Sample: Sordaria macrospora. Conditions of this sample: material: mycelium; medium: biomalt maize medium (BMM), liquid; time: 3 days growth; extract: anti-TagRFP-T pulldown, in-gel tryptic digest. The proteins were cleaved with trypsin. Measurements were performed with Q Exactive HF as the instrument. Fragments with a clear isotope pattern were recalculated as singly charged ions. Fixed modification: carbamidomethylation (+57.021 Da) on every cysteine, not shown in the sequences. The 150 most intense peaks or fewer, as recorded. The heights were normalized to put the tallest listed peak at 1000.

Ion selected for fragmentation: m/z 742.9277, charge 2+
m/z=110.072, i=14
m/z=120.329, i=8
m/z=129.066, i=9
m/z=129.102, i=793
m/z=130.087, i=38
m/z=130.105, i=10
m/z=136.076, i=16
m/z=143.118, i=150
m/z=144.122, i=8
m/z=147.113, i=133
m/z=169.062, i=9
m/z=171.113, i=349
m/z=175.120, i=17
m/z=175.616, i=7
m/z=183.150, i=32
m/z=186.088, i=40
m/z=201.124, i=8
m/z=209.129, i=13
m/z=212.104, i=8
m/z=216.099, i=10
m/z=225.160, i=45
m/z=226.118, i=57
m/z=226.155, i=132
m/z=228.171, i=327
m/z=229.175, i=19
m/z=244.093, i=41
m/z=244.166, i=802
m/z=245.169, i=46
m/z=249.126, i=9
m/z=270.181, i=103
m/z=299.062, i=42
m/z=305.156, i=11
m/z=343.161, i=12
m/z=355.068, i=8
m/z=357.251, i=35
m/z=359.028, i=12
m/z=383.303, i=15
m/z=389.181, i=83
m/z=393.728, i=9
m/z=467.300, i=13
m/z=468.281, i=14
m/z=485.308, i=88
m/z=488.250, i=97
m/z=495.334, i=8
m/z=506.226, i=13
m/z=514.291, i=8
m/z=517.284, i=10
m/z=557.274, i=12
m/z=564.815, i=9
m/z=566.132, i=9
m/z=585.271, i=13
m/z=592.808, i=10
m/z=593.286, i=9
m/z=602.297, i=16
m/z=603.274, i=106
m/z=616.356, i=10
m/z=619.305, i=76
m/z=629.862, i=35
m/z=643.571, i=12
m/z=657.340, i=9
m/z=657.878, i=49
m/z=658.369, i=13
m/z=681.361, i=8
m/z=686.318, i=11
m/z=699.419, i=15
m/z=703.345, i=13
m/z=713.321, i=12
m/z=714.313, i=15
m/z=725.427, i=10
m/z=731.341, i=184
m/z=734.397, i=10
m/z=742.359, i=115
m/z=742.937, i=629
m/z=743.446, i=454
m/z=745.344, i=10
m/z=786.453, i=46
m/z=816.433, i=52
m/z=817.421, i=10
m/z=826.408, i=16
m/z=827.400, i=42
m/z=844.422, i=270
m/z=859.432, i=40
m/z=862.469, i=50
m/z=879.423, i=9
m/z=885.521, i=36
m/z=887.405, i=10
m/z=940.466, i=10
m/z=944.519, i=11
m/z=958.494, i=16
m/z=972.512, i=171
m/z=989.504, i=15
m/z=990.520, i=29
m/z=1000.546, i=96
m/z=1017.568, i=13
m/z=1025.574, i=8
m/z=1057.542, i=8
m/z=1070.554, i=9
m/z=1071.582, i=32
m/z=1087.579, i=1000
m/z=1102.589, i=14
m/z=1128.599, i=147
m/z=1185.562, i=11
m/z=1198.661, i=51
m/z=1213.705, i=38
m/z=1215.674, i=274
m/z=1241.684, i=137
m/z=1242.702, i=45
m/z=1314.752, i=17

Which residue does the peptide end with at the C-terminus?
Lysine, symbol K.

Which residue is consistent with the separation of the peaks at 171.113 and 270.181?
The spacing of 99.068 matches valine (V), whose residue mass is 99.068.

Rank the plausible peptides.
AVVKPQYVDQIPK, confident, 99%

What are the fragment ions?
ion	m/z
y1-H2O+	129.102
y1-NH3+	130.087
y1-H2O+ isotope	130.105
imm Y	136.076
a2+	143.118
a2+ isotope	144.122
y1+	147.113
b2+	171.113
int(DQ-CO)	216.099
int(PQ)	226.118
y2-H2O+	226.155
int(VK)	228.171
int(VK) isotope	229.175
int(DQ)	244.093
y2+	244.166
y2+ isotope	245.169
b3+	270.181
int(VDQ)	343.161
y3+	357.251
int(PQY)	389.181
b7++	393.728
y4-H2O+	467.300
y4-NH3+	468.281
y4+	485.308
int(PQYV)	488.250
b5+	495.334
int(QYVD)	506.226
int(PQYVD)	603.274
y11++	657.878
int(PQYVDQ)	731.341
b7+	786.453
y7+	862.469
b8+	885.521
y8-H2O+	972.512
y8+	990.520
b9+	1000.546
y9-NH3+	1070.554
y9+	1087.579
b10+	1128.599
y10+	1215.674
b11+	1241.684
y11+	1314.752

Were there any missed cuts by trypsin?
Missed cleavages: none.

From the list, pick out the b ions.
b2, b3, b5, b7, b8, b9, b10 and b11.

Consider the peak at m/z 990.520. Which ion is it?
The peak at m/z 990.520 is assigned to y8+, which represents the last 8 residues (QYVDQIPK), charge 1+.